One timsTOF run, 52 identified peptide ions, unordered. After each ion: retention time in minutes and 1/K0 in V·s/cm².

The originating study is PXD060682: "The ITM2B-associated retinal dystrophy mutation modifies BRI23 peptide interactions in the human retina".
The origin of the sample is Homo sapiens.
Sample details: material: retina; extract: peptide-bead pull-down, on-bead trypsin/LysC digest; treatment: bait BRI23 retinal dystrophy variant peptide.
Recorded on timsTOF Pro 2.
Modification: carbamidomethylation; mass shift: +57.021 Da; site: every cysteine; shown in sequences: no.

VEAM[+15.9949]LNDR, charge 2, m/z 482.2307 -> 1/K0 0.824, RT 12.0 min
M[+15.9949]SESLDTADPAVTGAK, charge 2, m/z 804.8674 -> 1/K0 1.054, RT 17.9 min
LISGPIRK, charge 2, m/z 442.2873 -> 1/K0 0.830, RT 9.9 min
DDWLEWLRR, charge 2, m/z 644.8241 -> 1/K0 0.946, RT 40.3 min
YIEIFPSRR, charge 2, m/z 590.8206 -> 1/K0 0.940, RT 23.9 min
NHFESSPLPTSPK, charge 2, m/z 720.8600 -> 1/K0 1.015, RT 14.6 min
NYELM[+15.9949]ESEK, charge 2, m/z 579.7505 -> 1/K0 0.918, RT 15.7 min
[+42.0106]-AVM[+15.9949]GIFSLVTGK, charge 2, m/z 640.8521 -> 1/K0 0.958, RT 29.2 min
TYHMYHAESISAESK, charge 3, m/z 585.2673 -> 1/K0 0.911, RT 11.8 min
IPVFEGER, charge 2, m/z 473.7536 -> 1/K0 0.825, RT 19.6 min
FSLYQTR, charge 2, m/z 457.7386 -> 1/K0 0.823, RT 20.3 min
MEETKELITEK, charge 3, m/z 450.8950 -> 1/K0 0.778, RT 13.1 min
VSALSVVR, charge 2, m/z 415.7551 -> 1/K0 0.790, RT 17.8 min
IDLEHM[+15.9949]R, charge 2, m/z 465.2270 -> 1/K0 0.818, RT 16.4 min
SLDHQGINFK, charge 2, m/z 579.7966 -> 1/K0 0.918, RT 14.7 min
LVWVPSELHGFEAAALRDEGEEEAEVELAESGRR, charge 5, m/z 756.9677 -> 1/K0 1.050, RT 40.4 min
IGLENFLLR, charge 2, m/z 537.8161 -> 1/K0 0.878, RT 40.1 min
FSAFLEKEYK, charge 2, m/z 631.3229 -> 1/K0 1.001, RT 21.5 min
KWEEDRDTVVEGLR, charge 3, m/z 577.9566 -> 1/K0 0.856, RT 18.5 min
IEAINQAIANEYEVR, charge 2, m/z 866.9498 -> 1/K0 1.124, RT 30.3 min
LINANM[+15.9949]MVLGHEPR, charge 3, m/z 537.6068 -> 1/K0 0.861, RT 28.5 min
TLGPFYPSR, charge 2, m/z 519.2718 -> 1/K0 0.873, RT 24.0 min
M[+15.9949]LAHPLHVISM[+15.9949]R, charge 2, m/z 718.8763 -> 1/K0 1.050, RT 20.6 min
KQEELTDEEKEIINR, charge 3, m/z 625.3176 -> 1/K0 0.884, RT 18.6 min
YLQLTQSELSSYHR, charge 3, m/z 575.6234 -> 1/K0 0.875, RT 24.9 min
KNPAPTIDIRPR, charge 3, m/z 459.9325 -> 1/K0 0.835, RT 14.6 min
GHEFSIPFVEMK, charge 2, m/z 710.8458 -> 1/K0 1.000, RT 34.9 min
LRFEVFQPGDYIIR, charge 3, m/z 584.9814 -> 1/K0 0.821, RT 37.4 min
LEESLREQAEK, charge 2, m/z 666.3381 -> 1/K0 0.958, RT 9.5 min
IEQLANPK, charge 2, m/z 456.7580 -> 1/K0 0.812, RT 10.0 min
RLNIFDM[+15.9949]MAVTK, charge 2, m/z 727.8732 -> 1/K0 1.014, RT 37.8 min
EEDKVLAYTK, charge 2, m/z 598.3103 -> 1/K0 0.943, RT 12.4 min
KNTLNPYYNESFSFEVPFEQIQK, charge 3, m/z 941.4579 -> 1/K0 1.024, RT 38.9 min
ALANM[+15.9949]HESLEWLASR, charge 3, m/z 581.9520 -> 1/K0 0.797, RT 34.7 min
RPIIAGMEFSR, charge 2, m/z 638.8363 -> 1/K0 0.967, RT 24.7 min
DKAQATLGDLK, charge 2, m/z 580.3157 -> 1/K0 0.916, RT 14.0 min
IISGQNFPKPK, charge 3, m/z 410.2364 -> 1/K0 0.756, RT 14.2 min
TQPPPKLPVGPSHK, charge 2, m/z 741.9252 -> 1/K0 1.035, RT 12.7 min
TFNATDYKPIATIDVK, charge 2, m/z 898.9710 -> 1/K0 1.166, RT 28.5 min
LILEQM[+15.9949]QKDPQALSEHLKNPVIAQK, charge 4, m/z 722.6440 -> 1/K0 0.932, RT 30.6 min
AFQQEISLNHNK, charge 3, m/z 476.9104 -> 1/K0 0.790, RT 15.8 min
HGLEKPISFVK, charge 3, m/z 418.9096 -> 1/K0 0.798, RT 16.4 min
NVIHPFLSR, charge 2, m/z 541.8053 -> 1/K0 0.889, RT 20.3 min
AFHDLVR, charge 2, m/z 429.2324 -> 1/K0 0.804, RT 13.1 min
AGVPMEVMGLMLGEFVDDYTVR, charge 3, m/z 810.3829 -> 1/K0 1.087, RT 42.5 min
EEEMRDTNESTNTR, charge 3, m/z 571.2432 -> 1/K0 0.788, RT 5.8 min
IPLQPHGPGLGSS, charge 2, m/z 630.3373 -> 1/K0 0.958, RT 20.2 min
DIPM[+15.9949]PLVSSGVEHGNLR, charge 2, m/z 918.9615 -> 1/K0 1.190, RT 32.2 min
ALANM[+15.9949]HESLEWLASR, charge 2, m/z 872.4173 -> 1/K0 1.117, RT 34.8 min
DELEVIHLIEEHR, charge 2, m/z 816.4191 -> 1/K0 1.095, RT 37.4 min
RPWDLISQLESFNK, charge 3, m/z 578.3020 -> 1/K0 0.807, RT 41.8 min
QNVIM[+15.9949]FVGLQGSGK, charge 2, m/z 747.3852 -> 1/K0 1.026, RT 34.7 min